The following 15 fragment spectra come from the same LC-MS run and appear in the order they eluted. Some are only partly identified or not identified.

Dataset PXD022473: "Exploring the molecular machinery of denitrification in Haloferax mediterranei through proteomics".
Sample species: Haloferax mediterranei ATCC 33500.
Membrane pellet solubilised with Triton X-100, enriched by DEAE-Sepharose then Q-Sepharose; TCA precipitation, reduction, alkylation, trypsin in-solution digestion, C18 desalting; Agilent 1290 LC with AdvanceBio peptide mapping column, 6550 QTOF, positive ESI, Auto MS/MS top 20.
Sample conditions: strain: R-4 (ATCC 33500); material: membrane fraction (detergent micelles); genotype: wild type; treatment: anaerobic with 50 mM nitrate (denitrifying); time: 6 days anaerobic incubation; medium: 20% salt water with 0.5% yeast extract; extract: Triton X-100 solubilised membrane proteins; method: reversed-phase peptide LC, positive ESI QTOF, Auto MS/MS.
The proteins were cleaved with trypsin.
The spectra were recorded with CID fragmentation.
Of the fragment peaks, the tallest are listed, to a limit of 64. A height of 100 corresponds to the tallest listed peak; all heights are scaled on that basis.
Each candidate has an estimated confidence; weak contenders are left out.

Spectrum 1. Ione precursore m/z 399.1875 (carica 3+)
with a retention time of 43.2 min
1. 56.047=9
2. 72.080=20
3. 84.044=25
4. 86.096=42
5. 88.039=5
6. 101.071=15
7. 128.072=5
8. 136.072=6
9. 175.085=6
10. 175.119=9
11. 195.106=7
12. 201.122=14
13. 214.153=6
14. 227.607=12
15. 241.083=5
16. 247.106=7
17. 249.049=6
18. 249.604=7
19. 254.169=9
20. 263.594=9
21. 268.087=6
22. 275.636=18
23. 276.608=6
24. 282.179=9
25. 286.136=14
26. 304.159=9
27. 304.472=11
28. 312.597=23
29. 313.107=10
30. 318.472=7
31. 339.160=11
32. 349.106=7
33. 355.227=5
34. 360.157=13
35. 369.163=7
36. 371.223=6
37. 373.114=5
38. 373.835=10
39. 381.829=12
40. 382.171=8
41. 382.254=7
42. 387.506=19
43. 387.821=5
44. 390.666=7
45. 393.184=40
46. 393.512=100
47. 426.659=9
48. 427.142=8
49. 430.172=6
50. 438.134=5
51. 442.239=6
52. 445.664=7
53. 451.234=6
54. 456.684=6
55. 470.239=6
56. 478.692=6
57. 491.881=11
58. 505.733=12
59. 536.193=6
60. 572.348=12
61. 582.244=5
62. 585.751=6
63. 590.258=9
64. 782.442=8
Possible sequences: none found

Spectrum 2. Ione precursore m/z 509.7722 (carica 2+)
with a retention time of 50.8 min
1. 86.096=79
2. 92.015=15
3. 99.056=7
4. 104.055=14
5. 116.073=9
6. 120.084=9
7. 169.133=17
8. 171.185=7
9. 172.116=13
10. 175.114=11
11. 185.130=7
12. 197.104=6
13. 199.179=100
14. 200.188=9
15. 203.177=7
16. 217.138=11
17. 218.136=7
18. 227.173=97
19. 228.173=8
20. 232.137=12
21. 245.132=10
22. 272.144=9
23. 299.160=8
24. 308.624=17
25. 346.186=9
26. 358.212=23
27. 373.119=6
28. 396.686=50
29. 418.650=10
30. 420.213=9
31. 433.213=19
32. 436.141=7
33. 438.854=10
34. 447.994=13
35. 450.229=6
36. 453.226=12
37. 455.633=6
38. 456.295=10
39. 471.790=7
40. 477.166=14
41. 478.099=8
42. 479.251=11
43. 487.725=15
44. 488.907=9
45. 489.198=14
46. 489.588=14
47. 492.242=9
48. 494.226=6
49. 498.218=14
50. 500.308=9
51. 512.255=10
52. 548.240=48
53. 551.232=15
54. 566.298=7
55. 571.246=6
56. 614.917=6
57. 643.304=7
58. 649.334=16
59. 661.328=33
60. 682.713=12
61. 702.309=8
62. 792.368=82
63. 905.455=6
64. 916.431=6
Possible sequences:
1. LLMLDSNGR (0.99)
Chemical formula: C42H75N13O14S; Mass error: +2.1 ppm
Peak annotations: 86.096 imm. L/I | 104.055 imm. M | 199.179 a2 | 217.138 int LM-CO | 227.173 b2 | 232.137 y2 | 245.132 int LM | 346.186 y3 | 358.212 b3 | 396.686 y7++ | 433.213 y4 | 453.226 y8++ | 548.240 y5 | 643.304 y6-H2O | 661.328 y6 | 792.368 y7 | 905.455 y8

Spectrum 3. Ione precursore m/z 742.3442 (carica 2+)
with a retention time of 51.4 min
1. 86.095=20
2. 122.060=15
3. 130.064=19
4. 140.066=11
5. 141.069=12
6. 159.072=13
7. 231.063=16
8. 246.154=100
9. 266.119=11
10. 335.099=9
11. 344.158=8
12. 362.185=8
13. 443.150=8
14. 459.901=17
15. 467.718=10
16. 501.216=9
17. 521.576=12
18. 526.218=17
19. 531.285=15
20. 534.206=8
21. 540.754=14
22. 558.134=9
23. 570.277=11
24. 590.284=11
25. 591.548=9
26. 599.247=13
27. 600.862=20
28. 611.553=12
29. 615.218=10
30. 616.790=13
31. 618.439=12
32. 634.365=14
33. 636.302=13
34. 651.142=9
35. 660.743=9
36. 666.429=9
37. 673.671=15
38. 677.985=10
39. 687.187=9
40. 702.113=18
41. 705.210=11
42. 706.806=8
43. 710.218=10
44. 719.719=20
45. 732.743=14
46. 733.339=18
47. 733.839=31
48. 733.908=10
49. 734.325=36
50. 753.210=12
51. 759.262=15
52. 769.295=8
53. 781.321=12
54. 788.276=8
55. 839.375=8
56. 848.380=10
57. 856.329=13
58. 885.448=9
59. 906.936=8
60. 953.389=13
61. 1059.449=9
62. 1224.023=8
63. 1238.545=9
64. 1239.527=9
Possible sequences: none found

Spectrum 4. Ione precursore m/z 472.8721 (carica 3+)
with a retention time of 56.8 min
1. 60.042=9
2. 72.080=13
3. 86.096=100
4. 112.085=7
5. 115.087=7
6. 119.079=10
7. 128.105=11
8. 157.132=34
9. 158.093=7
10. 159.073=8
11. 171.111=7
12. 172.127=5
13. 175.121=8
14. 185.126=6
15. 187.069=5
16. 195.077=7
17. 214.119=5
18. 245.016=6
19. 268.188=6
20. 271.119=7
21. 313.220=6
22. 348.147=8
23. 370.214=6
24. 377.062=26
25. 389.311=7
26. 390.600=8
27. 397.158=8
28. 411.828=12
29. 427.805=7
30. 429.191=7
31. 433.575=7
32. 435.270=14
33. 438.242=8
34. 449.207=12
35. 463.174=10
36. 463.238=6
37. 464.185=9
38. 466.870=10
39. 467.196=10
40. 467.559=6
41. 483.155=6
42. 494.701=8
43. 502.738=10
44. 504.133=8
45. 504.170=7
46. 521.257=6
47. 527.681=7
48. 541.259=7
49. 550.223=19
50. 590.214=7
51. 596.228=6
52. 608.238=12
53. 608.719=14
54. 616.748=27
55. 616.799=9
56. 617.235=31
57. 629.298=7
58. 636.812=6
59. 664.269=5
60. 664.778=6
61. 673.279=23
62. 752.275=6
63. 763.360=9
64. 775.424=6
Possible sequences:
1. ALDEEEEQFLR and a calcium ion in place of two protons (+37.947 Da), position not fixed by the fragments (0.90)
Peak annotations: 86.096 imm. L/I | 112.085 imm. R-NH3 | 157.132 a2 | 158.093 y1-NH3 | 175.121 y1 | 185.126 b2 | 429.191 b4 | 435.270 y3 | 466.870 p-H2O+++ | 467.196 p-NH3+++ | 494.701 y7++ | 550.223 y8-H2O++ | 608.238 y9-NH3++ | 616.748 y9++ | 664.269 y10-H2O++ | 664.778 y10-NH3++ | 673.279 y10++

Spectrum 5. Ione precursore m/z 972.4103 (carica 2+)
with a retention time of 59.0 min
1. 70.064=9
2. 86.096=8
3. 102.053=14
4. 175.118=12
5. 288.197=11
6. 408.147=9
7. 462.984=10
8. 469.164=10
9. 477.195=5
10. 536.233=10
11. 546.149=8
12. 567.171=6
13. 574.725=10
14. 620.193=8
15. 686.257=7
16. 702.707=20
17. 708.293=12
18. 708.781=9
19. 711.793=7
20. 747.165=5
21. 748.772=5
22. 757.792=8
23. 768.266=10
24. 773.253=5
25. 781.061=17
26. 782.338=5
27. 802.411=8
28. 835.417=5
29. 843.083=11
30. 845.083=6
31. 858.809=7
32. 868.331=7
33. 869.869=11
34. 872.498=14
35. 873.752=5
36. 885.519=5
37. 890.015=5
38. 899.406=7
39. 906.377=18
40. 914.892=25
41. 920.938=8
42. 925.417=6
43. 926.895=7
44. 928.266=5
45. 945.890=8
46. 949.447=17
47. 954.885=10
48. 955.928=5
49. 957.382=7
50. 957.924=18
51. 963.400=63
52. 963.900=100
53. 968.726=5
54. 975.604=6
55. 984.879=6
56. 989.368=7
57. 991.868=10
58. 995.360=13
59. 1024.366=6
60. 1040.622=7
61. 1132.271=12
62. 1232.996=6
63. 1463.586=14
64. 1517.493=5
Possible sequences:
1. DLANDAELDGC[Carbamidomethyl]SVAAAASR + a calcium ion in place of two protons (+37.947 Da) (site open) (0.35)
2. other (0.65)
Peak annotations: 86.096 imm. L/I | 102.053 imm. E | 175.118 y1 | 567.171 b5 | 620.193 b6-H2O | 949.447 y10 | 963.400 p-H2O++ | 963.900 p-NH3++ | 995.360 b9

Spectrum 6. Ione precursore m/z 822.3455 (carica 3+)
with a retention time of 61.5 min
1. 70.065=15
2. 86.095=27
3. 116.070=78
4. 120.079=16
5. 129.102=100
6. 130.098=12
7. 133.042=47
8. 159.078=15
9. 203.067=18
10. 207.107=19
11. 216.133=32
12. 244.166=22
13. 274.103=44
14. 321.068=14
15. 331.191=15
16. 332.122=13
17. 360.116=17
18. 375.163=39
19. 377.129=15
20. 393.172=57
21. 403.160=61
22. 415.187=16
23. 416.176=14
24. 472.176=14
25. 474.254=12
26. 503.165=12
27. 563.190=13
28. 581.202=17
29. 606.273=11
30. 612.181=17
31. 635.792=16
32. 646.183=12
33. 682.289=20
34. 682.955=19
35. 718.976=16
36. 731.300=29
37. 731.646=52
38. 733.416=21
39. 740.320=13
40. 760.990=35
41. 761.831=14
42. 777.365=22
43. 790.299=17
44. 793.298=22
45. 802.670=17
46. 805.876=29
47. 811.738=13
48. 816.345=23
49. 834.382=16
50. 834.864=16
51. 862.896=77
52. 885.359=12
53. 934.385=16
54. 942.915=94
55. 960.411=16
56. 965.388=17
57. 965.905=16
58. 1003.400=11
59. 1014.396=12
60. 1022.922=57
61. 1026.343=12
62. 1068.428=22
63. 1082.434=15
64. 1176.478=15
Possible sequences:
1. ADSFC[Carbamidomethyl]C[Carbamidomethyl]GGGGGGLWLDHEEESKP (0.99)
Chemical formula: C103H149N29O38S2; Mass error: +3.5 ppm
Peak annotations: 70.065 imm. P | 86.095 imm. L/I | 116.070 y1 | 120.079 imm. F | 133.042 imm. C(cam) | 159.078 a2 | 203.067 int DS | 216.133 int SK | 244.166 y2 | 274.103 b3 | 321.068 int C[Carbamidomethyl]C[Carbamidomethyl] | 403.160 b4-H2O | 563.190 b5-H2O | 581.202 b5 | 777.365 y14++ | 805.876 y15++ | 816.345 p-H2O+++ | 834.382 y16++ | 862.896 y17++ | 942.915 y18++ | 1003.400 b19++ | 1022.922 y19++ | 1026.343 b11

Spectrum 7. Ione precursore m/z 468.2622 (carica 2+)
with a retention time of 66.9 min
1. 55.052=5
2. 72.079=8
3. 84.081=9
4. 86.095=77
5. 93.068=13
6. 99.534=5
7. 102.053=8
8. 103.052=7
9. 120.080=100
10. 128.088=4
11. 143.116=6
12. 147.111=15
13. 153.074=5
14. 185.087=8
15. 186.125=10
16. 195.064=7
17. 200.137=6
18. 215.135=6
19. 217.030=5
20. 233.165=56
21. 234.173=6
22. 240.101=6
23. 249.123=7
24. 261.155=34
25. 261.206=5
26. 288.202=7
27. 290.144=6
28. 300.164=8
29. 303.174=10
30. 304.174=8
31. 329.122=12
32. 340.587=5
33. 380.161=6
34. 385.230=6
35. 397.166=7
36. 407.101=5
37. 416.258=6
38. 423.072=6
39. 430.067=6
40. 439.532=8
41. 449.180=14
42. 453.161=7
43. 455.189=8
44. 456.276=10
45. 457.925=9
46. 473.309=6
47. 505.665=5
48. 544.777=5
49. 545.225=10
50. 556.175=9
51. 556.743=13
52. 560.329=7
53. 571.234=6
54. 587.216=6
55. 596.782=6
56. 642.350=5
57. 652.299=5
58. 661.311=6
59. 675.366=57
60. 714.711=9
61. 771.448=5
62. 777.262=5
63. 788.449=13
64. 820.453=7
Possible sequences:
1. FIDSQVVK (0.98)
Chemical formula: C43H70N10O13; Mass error: -2.7 ppm
Peak annotations: 72.079 imm. V | 84.081 imm. K-NH3 | 86.095 imm. L/I | 120.080 imm. F | 147.111 y1 | 233.165 a2 | 261.155 b2 | 456.276 y4-NH3 | 473.309 y4 | 560.329 y5 | 675.366 y6 | 788.449 y7

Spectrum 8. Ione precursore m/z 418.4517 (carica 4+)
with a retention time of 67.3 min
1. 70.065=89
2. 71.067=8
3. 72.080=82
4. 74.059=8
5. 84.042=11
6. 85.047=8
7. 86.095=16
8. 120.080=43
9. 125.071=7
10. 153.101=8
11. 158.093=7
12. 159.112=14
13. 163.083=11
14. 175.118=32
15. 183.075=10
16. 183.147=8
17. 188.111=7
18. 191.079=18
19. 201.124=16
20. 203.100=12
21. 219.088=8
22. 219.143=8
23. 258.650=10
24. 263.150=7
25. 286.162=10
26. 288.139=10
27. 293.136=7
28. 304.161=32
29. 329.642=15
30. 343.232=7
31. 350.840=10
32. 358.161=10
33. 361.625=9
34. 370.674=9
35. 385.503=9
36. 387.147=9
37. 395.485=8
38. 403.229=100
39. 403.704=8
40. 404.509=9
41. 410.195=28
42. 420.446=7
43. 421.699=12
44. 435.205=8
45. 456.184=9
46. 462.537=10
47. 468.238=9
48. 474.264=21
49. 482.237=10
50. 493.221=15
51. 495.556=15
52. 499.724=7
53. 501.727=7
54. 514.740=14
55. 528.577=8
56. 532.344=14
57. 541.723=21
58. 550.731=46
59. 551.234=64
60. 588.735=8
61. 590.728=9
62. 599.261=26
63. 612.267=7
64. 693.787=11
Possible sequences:
1. SVVFTNLADDPAVER + a calcium ion in place of two protons (+37.947 Da) (site open) (0.40)
2. other (0.60)
Peak annotations: 70.065 imm. P | 71.067 imm. P isotope | 72.080 imm. V | 74.059 imm. T | 86.095 imm. L/I | 120.080 imm. F | 158.093 y1-NH3 | 159.112 a2 | 175.118 y1 | 286.162 y5++ | 304.161 y2 | 403.229 y3 | 474.264 y4

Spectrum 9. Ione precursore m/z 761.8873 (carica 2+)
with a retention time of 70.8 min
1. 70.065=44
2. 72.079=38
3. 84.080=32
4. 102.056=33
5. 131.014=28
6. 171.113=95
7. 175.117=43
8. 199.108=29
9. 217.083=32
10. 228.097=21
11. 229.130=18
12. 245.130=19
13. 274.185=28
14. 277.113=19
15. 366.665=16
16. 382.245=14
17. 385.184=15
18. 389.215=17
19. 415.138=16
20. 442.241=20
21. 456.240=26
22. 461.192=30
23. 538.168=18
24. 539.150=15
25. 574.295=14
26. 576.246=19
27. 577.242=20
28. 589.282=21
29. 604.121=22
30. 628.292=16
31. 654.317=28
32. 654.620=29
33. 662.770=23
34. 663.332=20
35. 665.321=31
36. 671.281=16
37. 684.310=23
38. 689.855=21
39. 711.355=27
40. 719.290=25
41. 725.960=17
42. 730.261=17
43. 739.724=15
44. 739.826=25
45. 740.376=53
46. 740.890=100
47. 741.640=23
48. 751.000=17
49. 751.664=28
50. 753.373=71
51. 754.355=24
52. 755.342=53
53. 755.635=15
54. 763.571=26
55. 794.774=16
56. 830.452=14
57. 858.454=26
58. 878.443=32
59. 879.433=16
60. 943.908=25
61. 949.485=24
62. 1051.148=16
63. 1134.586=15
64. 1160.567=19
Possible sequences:
1. [Carbamyl]-TPFGKAGGVFEDVR (0.50)
2. TPFGK[Carbamyl]AGGVFEDVR (0.35)
3. other (0.15)
The doubt is over which residue is modified.
Peak annotations (first sequence): 70.065 imm. P | 72.079 imm. V | 84.080 imm. K-NH3 | 102.056 imm. E | 175.117 y1 | 274.185 y2 | 389.215 y3 | 574.295 b5 | 665.321 y5 | 689.855 y13++ | 753.373 p-NH3++ | 830.452 a9 | 858.454 b9 | 878.443 y8 | 949.485 y9 | 1134.586 y11

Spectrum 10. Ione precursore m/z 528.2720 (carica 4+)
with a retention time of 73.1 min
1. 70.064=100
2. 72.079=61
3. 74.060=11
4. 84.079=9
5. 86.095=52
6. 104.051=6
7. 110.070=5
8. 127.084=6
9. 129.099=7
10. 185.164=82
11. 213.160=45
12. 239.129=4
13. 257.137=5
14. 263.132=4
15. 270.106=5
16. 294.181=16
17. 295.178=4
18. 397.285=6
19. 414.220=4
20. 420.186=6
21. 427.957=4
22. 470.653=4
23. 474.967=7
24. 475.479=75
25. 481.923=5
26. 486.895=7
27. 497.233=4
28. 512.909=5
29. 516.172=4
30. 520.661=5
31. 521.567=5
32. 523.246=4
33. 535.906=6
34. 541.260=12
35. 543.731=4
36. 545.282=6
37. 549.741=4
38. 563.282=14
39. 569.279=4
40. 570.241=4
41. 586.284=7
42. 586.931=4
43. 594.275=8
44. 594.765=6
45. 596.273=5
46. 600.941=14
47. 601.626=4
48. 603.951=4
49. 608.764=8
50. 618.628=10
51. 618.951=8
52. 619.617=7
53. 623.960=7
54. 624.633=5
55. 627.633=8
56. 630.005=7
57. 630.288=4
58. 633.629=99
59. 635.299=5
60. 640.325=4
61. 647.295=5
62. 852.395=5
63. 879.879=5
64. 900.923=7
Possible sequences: no reliable match

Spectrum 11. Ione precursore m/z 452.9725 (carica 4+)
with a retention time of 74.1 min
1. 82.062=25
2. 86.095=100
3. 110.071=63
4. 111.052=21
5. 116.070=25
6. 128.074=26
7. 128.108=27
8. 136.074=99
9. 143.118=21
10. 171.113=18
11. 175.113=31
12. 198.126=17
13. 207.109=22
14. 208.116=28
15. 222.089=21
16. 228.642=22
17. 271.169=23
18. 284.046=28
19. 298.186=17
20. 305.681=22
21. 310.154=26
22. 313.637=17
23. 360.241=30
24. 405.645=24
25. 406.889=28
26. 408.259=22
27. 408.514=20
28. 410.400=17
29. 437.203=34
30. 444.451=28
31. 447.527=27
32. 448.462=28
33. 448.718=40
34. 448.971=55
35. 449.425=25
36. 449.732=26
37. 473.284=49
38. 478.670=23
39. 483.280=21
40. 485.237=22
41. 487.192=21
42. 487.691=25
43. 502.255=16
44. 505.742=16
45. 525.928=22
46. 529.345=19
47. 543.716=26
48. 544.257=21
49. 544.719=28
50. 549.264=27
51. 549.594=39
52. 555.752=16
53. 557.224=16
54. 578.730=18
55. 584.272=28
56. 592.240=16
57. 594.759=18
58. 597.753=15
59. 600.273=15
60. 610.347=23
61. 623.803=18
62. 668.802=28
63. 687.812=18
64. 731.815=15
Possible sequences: unidentified

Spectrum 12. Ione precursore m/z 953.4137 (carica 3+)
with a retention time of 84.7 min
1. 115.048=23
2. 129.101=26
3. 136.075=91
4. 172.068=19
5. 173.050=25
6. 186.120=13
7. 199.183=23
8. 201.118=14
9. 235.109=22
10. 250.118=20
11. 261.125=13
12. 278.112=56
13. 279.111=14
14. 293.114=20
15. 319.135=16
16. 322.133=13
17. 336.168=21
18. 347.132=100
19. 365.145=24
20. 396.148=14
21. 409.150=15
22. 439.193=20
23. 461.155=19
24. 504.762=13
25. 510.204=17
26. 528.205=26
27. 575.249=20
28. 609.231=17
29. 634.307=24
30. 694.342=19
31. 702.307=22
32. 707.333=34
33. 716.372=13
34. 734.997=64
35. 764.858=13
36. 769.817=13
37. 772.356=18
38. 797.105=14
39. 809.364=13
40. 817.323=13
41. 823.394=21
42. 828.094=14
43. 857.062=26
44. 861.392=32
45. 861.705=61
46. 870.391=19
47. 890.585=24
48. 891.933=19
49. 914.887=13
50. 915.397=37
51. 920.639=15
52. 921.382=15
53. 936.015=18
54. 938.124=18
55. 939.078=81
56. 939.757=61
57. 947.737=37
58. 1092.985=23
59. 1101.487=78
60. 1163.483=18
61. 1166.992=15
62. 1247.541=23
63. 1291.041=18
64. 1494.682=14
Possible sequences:
1. [Carbamyl]-AYSYEPHYFEDFEEGKEFESVGR (0.35)
2. other (0.65)
Peak annotations: 136.075 imm. Y | 250.118 a2 | 278.112 b2 | 347.132 b3-H2O | 365.145 b3 | 504.762 y9++ | 510.204 b4-H2O | 528.205 b4 | 694.342 y6 | 707.333 y12++ | 764.858 y13++ | 823.394 y7 | 915.397 y22+++ | 947.737 p-NH3+++ | 1092.985 y18-NH3++ | 1101.487 y18++ | 1247.541 y20++ | 1291.041 y21++

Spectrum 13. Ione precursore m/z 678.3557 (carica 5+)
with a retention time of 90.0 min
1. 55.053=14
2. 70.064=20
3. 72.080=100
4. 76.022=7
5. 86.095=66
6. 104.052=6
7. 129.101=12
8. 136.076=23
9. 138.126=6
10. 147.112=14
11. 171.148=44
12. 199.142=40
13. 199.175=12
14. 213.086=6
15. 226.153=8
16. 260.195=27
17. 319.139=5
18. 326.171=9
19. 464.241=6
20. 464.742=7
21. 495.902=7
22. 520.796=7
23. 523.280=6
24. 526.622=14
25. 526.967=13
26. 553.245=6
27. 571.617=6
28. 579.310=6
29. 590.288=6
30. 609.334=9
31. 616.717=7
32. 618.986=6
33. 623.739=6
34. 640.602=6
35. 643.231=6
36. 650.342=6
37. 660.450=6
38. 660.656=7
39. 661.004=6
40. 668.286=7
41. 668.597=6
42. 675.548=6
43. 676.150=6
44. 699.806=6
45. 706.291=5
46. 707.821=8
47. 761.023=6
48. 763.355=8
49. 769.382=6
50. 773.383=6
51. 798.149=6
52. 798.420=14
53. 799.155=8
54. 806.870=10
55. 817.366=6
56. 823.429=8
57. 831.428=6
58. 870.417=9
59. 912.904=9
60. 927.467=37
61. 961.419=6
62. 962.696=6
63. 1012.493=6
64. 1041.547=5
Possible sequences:
1. VVVK[Carbamyl]EDAFRGDHDDIAPDLVIIPNHGFDLK (0.30)
2. other (0.70)
Peak annotations: 70.064 imm. P | 72.080 imm. V | 86.095 imm. L/I | 129.101 y1-H2O | 147.112 y1 | 171.148 a2 | 199.142 b2 | 213.086 int PD | 226.153 b4-H2O++ | 260.195 y2 | 326.171 int PDL | 464.241 y8++ | 464.742 y8++ isotope | 526.622 y14+++ | 553.245 int PNHGF | 579.310 y5 | 870.417 b15++ | 927.467 y8

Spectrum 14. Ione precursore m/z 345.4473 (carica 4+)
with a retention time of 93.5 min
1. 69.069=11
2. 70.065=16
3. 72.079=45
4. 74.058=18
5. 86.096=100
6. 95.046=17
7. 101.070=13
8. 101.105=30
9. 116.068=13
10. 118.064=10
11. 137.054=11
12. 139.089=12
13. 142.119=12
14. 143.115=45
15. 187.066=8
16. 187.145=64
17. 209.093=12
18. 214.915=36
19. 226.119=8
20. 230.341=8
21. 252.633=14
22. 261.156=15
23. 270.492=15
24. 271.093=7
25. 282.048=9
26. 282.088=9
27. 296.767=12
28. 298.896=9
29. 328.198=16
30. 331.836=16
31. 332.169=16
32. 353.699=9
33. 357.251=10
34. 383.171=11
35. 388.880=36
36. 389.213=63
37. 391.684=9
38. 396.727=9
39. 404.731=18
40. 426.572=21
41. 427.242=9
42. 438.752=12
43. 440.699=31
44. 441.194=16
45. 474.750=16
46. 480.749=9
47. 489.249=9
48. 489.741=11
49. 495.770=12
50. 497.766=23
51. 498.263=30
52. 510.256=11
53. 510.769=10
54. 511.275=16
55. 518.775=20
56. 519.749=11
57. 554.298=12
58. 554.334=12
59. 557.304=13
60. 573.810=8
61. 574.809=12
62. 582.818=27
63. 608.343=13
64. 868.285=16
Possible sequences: unknown

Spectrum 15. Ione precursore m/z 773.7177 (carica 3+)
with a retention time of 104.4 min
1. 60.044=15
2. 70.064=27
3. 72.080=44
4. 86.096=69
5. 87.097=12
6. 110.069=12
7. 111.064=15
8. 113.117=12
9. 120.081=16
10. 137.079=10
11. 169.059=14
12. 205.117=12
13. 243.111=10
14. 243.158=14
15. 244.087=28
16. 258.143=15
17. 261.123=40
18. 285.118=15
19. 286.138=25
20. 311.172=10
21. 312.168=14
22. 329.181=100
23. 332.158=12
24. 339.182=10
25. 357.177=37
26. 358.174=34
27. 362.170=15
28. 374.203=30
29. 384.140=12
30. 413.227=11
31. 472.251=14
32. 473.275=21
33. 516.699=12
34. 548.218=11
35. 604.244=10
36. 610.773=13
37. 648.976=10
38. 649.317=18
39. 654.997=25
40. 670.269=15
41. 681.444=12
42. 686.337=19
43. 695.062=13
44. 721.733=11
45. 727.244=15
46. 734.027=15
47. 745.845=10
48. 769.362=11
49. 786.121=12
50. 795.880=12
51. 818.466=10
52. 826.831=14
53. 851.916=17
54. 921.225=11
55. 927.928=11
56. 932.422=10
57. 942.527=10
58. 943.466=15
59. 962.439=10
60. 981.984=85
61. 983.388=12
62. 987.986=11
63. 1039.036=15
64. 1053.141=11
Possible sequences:
1. AN[Deamidated]GLPYLVVFDADGSISWTHR (0.45)
2. other (0.55)
Peak annotations: 60.044 imm. S | 70.064 imm. P | 72.080 imm. V | 86.096 imm. L/I | 110.069 imm. H | 120.081 imm. F | 169.059 b2-H2O | 258.143 int GSI | 286.138 int N[Deamidated]GL | 329.181 a4 | 357.177 b4 | 362.170 int VFD | 374.203 int LPY | 413.227 y3 | 473.275 int PYLV | 686.337 y5 | 745.845 y13++ | 851.916 y15++ | 943.466 y8 | 981.984 y17++